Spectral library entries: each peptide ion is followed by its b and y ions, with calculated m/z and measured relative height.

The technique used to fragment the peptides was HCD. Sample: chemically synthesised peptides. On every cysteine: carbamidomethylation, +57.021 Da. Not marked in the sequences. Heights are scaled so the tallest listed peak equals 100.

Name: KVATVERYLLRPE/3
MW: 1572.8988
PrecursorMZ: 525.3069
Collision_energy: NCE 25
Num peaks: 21
148.060 1 y1
228.171 15 b2
245.113 5 y2
299.208 3 b3
392.737 1 b7(2+)
400.255 1 b4
401.214 1 y3
473.777 6 y7(2+)
499.324 1 b5
514.298 3 y4
530.811 1 b9(2+)
538.298 2 y8(2+)
587.353 1 b10(2+)
587.833 4 y9(2+)
627.382 1 y5
628.366 1 b6
638.356 10 y10(2+)
665.404 1 b11(2+)
673.875 100 y11(2+)
723.409 80 y12(2+)
790.446 1 y6

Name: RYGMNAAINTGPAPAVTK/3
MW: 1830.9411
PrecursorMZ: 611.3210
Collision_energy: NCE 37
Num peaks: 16
147.113 22 y1
248.160 20 y2
342.208 6 y7(2+)
347.160 7 b6(2+)
347.229 7 y3
508.234 5 b4
515.319 87 y5
622.277 41 b5
683.409 28 y7
693.314 62 b6
740.430 33 y8
764.351 100 b7
841.478 14 y9
877.435 32 b8
955.521 7 y10
991.478 9 b9

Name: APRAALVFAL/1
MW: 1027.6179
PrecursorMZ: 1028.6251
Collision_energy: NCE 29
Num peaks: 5
325.198 37 b3
396.235 17 b4
580.357 15 b6
679.425 43 b7
860.535 100 y8

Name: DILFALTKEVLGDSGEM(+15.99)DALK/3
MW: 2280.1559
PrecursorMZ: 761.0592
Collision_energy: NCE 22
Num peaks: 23
147.113 28 y1
229.118 22 b2
342.202 38 b3
489.271 19 b4
516.292 31 b9(2+)
519.724 63 y10(2+)
560.308 30 b5
565.826 30 b10(2+)
576.266 82 y11(2+)
622.368 31 b11(2+)
708.393 38 b13(2+)
722.339 23 y6
779.360 49 y7
804.893 37 y15(2+)
861.435 61 y16(2+)
866.392 30 y8
896.953 80 y17(2+)
970.488 57 y18(2+)
981.419 40 y9
1031.577 37 b9
1038.441 100 y10
1130.646 61 b10
1243.730 29 b11

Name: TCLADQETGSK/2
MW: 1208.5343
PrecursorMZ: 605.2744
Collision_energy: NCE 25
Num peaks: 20
147.113 6 y1
234.145 3 y2
262.086 98 b2
291.166 8 y3
375.170 37 b3
392.214 10 y4
446.207 13 b4
474.735 4 y9(2+)
521.257 9 y5
554.751 24 y10(2+)
561.234 7 b5
649.315 14 y6
689.292 2 b6
764.342 37 y7
818.335 4 b7
835.379 81 y8
919.383 2 b8
948.463 100 y9
1063.436 1 b10
1108.494 2 y10

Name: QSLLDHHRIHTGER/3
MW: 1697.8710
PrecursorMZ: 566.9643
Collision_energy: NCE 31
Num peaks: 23
175.119 20 y1
216.098 10 b2
300.148 3 y5(2+)
329.182 6 b3
356.690 2 y6(2+)
361.183 3 y3
416.209 1 b7(2+)
434.741 17 y7(2+)
462.231 8 y4
494.260 3 b8(2+)
503.270 42 y8(2+)
550.802 2 b9(2+)
557.293 2 b5
571.800 100 y9(2+)
599.290 9 y5
629.313 44 y10(2+)
685.855 40 y11(2+)
694.352 2 b6
712.374 8 y6
742.397 41 y12(2+)
762.887 3 b13(2+)
785.914 30 y13(2+)
831.411 3 b7

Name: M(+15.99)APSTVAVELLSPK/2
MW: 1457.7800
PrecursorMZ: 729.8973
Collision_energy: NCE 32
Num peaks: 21
147.113 5 y1
219.080 45 b2
244.166 28 y2
316.133 8 b3
331.198 36 y3
403.165 3 b4
444.282 8 y4
504.212 1 b5
557.366 15 y5
603.281 1 b6
620.861 35 y12(2+)
656.380 1 y13(2+)
674.318 1 b7
686.408 24 y6
785.477 25 y7
856.514 69 y8
955.582 31 y9
1056.630 30 y10
1143.662 34 y11
1240.715 100 y12
1311.752 5 y13

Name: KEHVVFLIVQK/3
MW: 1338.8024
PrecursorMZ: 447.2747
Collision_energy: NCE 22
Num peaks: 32
147.113 11 y1
187.624 1 y3(2+)
198.106 2 b3(2+)
244.166 11 y4(2+)
247.640 20 b4(2+)
258.145 9 b2
275.171 17 y2
297.174 100 b5(2+)
300.708 13 y5(2+)
370.708 54 b6(2+)
374.240 86 y3
374.242 86 y6(2+)
395.204 31 b3
423.776 10 y7(2+)
427.250 62 b7(2+)
473.310 4 y8(2+)
483.792 25 b8(2+)
487.324 86 y4
494.272 66 b4
533.326 7 b9(2+)
541.840 2 y9(2+)
593.341 30 b5
597.356 4 b10(2+)
600.408 56 y5
606.361 4 y10(2+)
740.409 16 b6
747.476 98 y6
846.545 9 y7
853.493 11 b7
945.613 1 y8
966.577 3 b8
1065.646 1 b9

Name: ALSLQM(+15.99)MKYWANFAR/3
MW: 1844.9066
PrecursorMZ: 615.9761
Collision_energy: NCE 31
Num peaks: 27
175.119 11 y1
185.128 42 b2
246.156 5 y2
272.160 17 b3
382.696 2 y6(2+)
385.245 1 b4
393.224 8 y3
464.227 1 y7(2+)
507.267 25 y4
528.275 7 y8(2+)
578.305 50 y5
593.795 3 y9(2+)
667.313 24 y10(2+)
670.331 1 b11(2+)
731.342 25 y11(2+)
764.384 33 y6
787.884 18 y12(2+)
791.379 6 b7
831.400 100 y13(2+)
836.405 3 b14(2+)
887.942 5 y14(2+)
919.474 2 b8
927.447 33 y7
1055.542 12 y8
1082.537 3 b9
1186.583 3 y9
1333.618 5 y10

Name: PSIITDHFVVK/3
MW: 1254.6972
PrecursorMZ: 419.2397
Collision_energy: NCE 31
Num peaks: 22
147.113 48 y1
173.128 100 y3(2+)
185.092 29 b2
246.181 22 y2
298.176 13 b3
315.192 11 y5(2+)
345.250 8 y3
372.706 2 y6(2+)
382.701 36 b7(2+)
411.260 5 b4
423.229 12 y7(2+)
456.235 20 b8(2+)
479.771 22 y8(2+)
492.318 18 y4
505.769 4 b9(2+)
536.313 4 y9(2+)
579.830 7 y10(2+)
627.335 16 b6
629.377 14 y5
744.404 13 y6
764.394 13 b7
845.452 37 y7

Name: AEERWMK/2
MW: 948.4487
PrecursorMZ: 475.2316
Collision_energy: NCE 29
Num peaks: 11
147.113 100 y1
201.087 33 b2
278.153 16 y2
375.192 29 y5(2+)
439.713 23 y6(2+)
486.231 26 b4
620.334 7 y4
672.310 33 b5
749.376 52 y5
803.350 75 b6
878.419 16 y6

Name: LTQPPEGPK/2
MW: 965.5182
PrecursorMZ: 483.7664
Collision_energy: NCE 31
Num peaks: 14
147.113 6 y1
215.139 15 b2
244.166 7 y2
264.145 2 y5(2+)
301.187 8 y3
312.671 2 y6(2+)
343.198 3 b3
376.701 3 y7(2+)
427.224 4 y8(2+)
430.230 3 y4
527.282 16 y5
624.335 100 y6
752.394 13 y7
853.441 7 y8